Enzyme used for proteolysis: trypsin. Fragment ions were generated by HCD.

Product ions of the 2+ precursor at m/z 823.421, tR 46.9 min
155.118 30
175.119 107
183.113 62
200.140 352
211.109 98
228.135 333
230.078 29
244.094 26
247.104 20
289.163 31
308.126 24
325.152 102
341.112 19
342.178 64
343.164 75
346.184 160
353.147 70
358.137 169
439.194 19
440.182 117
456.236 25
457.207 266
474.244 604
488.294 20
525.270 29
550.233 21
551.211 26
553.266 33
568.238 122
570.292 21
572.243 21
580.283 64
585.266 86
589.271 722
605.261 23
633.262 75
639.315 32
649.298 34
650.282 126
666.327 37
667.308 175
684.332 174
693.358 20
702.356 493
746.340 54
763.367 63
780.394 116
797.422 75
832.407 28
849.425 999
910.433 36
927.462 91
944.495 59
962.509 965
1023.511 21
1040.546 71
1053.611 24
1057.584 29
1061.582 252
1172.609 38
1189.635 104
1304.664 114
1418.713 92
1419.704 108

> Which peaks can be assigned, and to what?
| m/z | ion |
|---|---|
| 175.12 | y1 |
| 289.16 | y2 |
| 346.18 | y3 |
| 474.24 | y4 |
| 589.27 | y5 |
| 702.36 | y6 |
| 849.43 | y7 |
| 962.51 | y8 |
| 1061.58 | y9 |
| 1189.64 | y10 |
| 1304.66 | y11 |
| 1418.71 | y12 |
| 228.14 | b2 |
| 342.18 | b3 |
| 457.21 | b4 |
| 585.27 | b5 |
| 684.33 | b6 |
| 797.42 | b7 |
| 944.50 | b8 |
| 1057.58 | b9 |
| 1172.61 | b10 |
| 456.24 | y4-H2O |
| 572.24 | y5-NH3 |
| 832.41 | y7-NH3 |
| 211.11 | b2-NH3 |
| 325.15 | b3-NH3 |
| 439.19 | b4-H2O |
| 440.18 | b4-NH3 |
| 568.24 | b5-NH3 |
| 666.33 | b6-H2O |
| 667.31 | b6-NH3 |
| 780.39 | b7-NH3 |
| 927.46 | b8-NH3 |
| 1040.55 | b9-NH3 |
| 200.14 | a2 |
| 230.08 | int. ND |
| 244.09 | int. DQ |
| 343.16 | int. LND |
| 358.14 | int. NDQ |
| 1419.70 | y12 13C |

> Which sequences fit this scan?
NLNDQVLFIDQGNR
Probability: 0.99

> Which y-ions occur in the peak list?
y1, y2, y3, y4, y5, y6, y7, y8, y9, y10, y11 and y12.

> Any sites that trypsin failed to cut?
No missed cleavages.

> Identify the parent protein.
Interleukin-18 (IL18, Q14116), residues 50 to 63.